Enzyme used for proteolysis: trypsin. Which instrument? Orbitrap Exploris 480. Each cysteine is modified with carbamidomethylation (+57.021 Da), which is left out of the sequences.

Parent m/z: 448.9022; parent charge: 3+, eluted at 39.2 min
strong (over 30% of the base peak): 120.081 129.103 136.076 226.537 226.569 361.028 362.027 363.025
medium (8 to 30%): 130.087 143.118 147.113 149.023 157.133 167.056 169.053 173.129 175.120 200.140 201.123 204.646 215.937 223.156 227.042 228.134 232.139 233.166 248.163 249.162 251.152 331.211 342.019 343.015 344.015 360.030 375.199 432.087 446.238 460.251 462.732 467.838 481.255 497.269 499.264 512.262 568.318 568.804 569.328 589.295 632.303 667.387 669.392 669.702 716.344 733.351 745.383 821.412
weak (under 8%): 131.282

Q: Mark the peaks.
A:
120.081  F immonium
175.120  y1
223.156  a2
232.139  y2
251.152  b2
331.211  y3
460.251  y4
481.255  b4-H2O
499.264  b4
589.295  y5
733.351  y7

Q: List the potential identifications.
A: HITFIGSEEVGR
Chance of being right: 99%

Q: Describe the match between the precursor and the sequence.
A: Using the theoretical m/z of 448.9017, one obtains an error of +1.0 ppm.

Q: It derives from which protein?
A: Aldehyde dehydrogenase domain-containing protein (FOMPIDRAFT_1022465, S8EH06, Fomitopsis schrenkii), residues 290 to 301.

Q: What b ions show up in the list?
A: b2 and b4.

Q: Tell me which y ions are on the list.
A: y1, y2, y3, y4, y5 and y7.